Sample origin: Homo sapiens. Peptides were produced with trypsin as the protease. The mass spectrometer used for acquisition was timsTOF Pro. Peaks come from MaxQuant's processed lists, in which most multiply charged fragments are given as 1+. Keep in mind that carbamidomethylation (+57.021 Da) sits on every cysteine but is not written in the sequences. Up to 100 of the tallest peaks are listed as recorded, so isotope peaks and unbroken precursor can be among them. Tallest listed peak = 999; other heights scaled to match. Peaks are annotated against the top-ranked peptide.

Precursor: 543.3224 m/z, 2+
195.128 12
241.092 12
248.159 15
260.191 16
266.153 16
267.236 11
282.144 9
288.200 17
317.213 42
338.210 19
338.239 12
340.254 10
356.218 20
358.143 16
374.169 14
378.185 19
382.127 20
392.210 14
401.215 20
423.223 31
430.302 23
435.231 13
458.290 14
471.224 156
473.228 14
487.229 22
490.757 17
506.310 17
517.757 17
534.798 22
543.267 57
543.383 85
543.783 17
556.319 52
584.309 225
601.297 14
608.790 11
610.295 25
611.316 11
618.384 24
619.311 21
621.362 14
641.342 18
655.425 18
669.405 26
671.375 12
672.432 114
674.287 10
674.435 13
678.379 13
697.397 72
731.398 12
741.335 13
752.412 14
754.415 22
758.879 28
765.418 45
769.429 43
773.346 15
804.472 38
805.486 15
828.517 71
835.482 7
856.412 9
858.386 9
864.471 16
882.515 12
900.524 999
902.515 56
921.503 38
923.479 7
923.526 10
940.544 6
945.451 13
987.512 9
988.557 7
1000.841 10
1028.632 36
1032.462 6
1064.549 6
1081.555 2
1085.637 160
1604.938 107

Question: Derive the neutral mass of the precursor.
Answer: 1084.630 Da, from (m/z − 1.00728) × 2.

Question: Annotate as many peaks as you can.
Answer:
y3 +IGK: 317.213
y4 +I: 430.302
y6 +EL: 672.432
y8 +PM: 900.524
y9 +K: 1028.632
b7: 769.429
b8 +I: 882.515
b3-NH3: 266.153
b7-NH3: 752.412
p: 1085.637
int. ELI-H2O: 338.210
int. ELI: 356.218
int. PME: 358.143
int. PMEL: 471.224
int. PMELI: 584.309
int. PMELII: 697.397

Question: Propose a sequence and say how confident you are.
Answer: GKPMELIIGK (confidence 0.99)

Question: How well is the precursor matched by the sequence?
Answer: Since the calculated m/z is 543.3230, the error works out to -1.1 ppm.